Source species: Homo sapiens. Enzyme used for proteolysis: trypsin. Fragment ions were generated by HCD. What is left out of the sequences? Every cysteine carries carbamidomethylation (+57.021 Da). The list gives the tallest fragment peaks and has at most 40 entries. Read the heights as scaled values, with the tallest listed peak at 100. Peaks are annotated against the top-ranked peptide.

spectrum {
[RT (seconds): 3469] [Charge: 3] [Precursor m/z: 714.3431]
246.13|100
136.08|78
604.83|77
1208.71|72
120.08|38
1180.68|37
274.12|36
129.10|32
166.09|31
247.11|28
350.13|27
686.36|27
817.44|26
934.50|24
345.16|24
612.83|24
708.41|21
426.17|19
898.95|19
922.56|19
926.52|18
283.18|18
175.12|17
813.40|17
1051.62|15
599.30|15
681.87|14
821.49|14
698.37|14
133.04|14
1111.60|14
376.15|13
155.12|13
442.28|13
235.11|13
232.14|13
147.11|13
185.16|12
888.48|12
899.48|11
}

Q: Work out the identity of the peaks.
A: 175.12 (y1 +R), 599.30 (y4 +HWT), 698.37 (y5 +V), 813.40 (y6 +D), 1111.60 (y9 +GKI), 604.83 (y10++ +P), 686.36 (y11++ +Y), 898.95 (y14++ +YDF), 274.12 (b2 +CL), 345.16 (b3 +A), 133.04 (a1), 246.13 (a2), 235.11 (int. AY), 283.18 (int. PGK), 350.13 (int. AYD), 426.17 (int. YDF), 120.08 (imm. F), 136.08 (imm. Y)

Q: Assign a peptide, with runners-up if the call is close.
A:
* CLAYDFYPGKIDVHWTR (confidence 0.99)

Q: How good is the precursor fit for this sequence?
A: Theory gives m/z 714.3473; the error is then -5.9 ppm.

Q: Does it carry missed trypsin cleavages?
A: Yes: after K10 (1 in all).

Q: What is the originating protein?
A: Zinc-alpha-2-glycoprotein (AZGP1, P25311), residues 225 to 241.